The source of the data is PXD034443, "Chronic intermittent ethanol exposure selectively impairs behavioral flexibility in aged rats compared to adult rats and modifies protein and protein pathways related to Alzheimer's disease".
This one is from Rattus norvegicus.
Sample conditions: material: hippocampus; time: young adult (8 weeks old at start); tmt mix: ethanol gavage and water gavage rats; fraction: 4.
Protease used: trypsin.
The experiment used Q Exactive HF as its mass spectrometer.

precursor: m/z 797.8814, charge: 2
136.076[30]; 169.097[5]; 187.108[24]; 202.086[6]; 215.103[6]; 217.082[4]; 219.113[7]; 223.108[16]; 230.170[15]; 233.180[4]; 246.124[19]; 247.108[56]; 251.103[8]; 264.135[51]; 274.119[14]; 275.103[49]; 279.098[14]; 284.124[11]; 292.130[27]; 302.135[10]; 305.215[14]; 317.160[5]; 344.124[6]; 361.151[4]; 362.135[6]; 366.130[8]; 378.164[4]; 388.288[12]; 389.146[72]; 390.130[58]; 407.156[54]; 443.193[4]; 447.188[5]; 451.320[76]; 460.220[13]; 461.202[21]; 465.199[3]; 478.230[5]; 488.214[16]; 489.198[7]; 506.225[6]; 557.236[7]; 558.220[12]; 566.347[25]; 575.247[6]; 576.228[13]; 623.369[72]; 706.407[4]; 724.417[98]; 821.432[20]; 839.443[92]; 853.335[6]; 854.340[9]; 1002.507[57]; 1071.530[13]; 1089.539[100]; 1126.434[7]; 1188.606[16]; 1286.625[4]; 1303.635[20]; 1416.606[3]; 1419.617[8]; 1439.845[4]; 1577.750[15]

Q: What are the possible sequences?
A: QYDVSYDTGDK[TMTpro] - 99%

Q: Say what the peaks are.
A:
y7	1089.539
y4	724.417
y5	839.443
y1	451.320
y3	623.369
b3-H2O	389.146
b3-NH3	390.130
y6	1002.507
b3	407.156
a2	264.135
b2-NH3	275.103
Y immonium	136.076
b2	292.130
y2	566.347
internal-VS	187.108
y9	1303.635
y5-H2O	821.432
b4-H2O	488.214
internal-SY-CO	223.108
y8	1188.606
internal-YD	279.098
b2-H2O	274.119
intact tag	305.215
y7-H2O	1071.530
b5-NH3	576.228
internal-DVS-H2O	284.124
internal-DVS	302.135
internal-SYD	366.130
internal-SY	251.103
b10-H2O	1126.434
b4-NH3	489.198
b5-H2O	575.247
b4	506.225
internal-DV	215.103
b7-H2O	853.335
a4	478.230
internal-VS-H2O	169.097
y4-H2O	706.407
internal-YDV	378.164
internal-DT	217.082
internal-YDVS	465.199

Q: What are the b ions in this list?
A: b2, b3 and b4.

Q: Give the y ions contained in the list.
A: y1, y2, y3, y4, y5, y6, y7, y8 and y9.

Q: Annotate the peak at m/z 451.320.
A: At m/z 451.320: y1, corresponding to the last residue (K), charge 1+.

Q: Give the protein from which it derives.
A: Glutamate decarboxylase 1 (Gad1, P18088), residues 440 to 450.